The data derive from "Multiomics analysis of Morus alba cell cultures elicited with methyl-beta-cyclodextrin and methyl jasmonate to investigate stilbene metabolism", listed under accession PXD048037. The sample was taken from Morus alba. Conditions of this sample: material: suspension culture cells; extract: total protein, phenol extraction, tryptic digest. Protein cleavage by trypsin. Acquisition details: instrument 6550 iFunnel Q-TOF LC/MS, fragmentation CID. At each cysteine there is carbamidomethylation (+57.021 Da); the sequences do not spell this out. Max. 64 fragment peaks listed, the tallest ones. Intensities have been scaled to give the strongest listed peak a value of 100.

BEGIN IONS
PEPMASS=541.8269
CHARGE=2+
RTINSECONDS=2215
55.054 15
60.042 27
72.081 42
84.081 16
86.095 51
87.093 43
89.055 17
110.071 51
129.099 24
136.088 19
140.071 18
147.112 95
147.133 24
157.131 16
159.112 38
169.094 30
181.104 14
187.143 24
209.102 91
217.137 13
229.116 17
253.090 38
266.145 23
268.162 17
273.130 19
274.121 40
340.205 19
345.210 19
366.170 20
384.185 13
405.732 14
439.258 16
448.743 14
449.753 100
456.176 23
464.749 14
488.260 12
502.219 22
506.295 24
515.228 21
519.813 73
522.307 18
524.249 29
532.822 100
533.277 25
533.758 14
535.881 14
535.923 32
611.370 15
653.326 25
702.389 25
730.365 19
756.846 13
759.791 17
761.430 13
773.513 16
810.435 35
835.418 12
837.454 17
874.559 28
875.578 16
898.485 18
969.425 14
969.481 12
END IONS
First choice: HATLVLTTVK 75%
Peak annotations: 147.11: y1; 773.51: y7; 874.56: y8; 209.10: b2; 522.31: b5; 532.82: prec-18^2; 72.08: immonium V; 84.08: immonium K-17; 86.10: immonium L/I; 110.07: immonium H